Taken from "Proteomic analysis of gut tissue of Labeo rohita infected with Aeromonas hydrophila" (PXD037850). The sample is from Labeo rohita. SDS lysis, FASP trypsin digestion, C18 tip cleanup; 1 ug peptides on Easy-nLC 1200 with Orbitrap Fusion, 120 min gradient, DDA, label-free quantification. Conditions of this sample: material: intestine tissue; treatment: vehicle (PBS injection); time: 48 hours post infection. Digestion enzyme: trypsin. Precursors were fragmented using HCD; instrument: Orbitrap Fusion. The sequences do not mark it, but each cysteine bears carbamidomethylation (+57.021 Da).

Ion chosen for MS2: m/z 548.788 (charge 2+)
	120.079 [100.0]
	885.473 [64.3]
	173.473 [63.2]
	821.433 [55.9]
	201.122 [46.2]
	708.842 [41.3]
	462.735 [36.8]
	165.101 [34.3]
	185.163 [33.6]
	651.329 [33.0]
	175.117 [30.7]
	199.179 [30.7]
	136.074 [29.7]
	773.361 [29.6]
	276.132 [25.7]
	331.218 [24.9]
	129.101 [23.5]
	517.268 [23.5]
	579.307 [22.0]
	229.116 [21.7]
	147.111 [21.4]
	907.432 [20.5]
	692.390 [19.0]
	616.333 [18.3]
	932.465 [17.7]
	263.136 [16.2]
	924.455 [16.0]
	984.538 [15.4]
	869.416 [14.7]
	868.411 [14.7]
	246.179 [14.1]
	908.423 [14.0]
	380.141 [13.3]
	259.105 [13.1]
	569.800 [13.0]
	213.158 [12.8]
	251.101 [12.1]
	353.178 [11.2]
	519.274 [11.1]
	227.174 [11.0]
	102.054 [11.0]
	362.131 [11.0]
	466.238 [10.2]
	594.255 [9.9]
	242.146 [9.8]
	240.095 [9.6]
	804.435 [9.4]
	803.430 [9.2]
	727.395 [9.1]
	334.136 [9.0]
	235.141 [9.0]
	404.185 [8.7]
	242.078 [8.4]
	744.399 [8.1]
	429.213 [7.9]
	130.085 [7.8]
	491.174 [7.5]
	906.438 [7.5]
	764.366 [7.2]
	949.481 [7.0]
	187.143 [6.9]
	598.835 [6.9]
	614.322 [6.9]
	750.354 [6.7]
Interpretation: FQELGFEVK
Reliability: confident
Mods: none
Calculated monoisotopic mass: 1095.5601 Da
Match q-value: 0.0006
From protein: Caspase-6 (H4Q32_029001, A0ABQ8L7Y8)
Position in protein: 88-96
Organism: Labeo rohita
Observed mass: 1095.561 Da
Order taken from the database: G5-E7
Peak identities: 102.054 imm. E, 120.079 imm. F, 129.101 y1-H2O, 130.085 y1-NH3, 147.111 y1, 246.179 y2, 259.105 b2-NH3, 276.132 b2, 334.136 int. GFE, 466.238 y8-H2O++, 579.307 y5, 692.390 y6, 821.433 y7, 932.465 y8-NH3, 949.481 y8